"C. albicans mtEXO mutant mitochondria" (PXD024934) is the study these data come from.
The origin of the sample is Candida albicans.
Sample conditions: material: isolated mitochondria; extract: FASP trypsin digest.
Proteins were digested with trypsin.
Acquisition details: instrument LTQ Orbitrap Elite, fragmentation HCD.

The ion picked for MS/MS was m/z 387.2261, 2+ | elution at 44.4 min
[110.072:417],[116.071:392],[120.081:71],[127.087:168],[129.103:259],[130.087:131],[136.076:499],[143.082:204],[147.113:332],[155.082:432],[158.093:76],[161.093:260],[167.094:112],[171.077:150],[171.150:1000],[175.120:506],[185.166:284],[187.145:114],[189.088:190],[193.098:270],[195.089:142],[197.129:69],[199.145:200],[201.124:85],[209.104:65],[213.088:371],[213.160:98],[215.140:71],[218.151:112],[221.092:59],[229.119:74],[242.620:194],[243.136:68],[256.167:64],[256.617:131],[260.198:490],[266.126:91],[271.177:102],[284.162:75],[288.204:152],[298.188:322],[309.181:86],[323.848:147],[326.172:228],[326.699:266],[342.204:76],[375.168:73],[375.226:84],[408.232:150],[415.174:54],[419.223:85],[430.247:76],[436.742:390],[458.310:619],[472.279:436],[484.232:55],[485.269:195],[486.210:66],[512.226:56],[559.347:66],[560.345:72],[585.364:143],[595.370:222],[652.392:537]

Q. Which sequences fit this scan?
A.
- STLPDIK - 0.99

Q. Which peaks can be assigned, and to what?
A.
y1-18	129.10
y1-17	130.09
y1	147.11
a2	161.09
b2-18	171.08
b2	189.09
y2	260.20
b3-18	284.16
y3	375.23
y4	472.28
y5	585.36

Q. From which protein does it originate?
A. Vacuolar protein sorting-associated protein 1 (VPS1, A0A1D8PN45), residues 317 to 323.

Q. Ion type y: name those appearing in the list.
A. y1, y2, y3, y4 and y5.

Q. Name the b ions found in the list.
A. b2.